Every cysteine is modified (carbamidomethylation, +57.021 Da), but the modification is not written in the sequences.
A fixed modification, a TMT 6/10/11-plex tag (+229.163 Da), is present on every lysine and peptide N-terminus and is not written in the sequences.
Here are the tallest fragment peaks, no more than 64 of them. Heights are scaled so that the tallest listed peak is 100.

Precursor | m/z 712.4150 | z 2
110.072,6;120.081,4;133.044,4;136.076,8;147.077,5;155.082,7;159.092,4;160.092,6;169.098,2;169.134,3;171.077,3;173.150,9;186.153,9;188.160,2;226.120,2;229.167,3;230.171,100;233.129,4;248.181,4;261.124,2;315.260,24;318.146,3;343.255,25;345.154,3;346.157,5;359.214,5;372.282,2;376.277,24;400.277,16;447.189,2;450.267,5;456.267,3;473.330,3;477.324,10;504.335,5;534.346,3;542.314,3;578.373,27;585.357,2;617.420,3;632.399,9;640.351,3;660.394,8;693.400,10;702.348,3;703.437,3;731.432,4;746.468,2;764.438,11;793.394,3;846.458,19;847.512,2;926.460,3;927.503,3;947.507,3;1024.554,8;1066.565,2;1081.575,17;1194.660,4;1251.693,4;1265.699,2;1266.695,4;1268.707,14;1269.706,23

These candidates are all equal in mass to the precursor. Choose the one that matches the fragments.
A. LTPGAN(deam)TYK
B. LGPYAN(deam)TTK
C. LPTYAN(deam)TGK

The answer is B. Ion types: b and y; matched: 3 for A, 14 for B and 4 for C.

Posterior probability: 99%
Peak annotations: 136.076 immonium Y, 155.082 GP internal, 230.171 whole tag, 233.129 PY-CO internal, 261.124 PY internal, 315.260 a1, 318.146 GPY internal, 343.255 b1, 372.282 a2, 376.277 y1, 400.277 b2, 447.189 PYAN(deam) internal, 477.324 y2, 578.373 y3, 632.399 a4, 660.394 b4, 693.400 y4, 703.437 a5, 731.432 b5, 764.438 y5, 846.458 b6, 927.503 y6, 947.507 b7, 1024.554 y7, 1081.575 y8